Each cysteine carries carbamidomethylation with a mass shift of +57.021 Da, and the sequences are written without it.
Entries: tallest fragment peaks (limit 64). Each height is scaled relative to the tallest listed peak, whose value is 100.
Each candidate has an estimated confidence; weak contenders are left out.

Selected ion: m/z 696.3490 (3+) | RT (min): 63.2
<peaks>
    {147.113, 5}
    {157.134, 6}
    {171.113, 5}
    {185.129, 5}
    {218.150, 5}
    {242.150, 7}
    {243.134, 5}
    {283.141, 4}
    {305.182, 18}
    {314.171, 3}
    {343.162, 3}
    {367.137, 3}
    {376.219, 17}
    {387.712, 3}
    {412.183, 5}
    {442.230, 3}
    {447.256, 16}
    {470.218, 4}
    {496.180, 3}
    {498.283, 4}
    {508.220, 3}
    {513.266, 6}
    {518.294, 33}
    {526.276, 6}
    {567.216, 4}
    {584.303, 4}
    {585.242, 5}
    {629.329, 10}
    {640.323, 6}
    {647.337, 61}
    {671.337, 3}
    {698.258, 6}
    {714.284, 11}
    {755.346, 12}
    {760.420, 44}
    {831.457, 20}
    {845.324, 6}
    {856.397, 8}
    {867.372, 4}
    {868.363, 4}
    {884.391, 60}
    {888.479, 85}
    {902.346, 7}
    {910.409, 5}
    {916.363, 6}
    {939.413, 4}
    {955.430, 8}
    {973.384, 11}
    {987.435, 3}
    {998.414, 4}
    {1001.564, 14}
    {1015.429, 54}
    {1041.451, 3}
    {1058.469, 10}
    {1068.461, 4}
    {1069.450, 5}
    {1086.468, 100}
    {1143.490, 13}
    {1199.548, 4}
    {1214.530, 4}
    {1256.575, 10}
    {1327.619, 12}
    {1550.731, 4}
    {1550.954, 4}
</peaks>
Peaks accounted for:
  1086.468 b10
  888.479 y10
  647.337 y7
  884.391 b8
  1015.429 b9
  760.420 y8
  518.294 y6
  831.457 y9
  305.182 y3
  376.219 y4
  447.256 y5
  1001.564 y11
  755.346 b7
  1327.619 b13
  629.329 y7-H2O
  1058.469 a10
  1256.575 b12
  856.397 a8
  242.150 int ALG
  640.323 b6
  526.276 b5
  157.134 int AL-CO
  1069.450 b10-NH3
  243.134 int IE
  185.129 int AL
  171.113 b2
  218.150 y2
  147.113 y1
  470.218 int FAHN
  1068.461 b10-H2O
  1199.548 b11
  498.283 a5
  496.180 int HNDE
  987.435 a9
  343.162 int EAAA
  314.171 int AIE
  508.220 b9^2
  367.137 int HND
Candidate sequences:
* GIFAHNDEMALGAIEAAASAK [99%]
Bonds covered: 17 of 20
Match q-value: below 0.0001

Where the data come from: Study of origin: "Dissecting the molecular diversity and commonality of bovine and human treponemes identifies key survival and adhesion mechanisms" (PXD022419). Conditions of this sample: organism: Treponema phagedenis; material: cell pellet. Protein cleavage by trypsin. For these measurements the instrument was Q Exactive.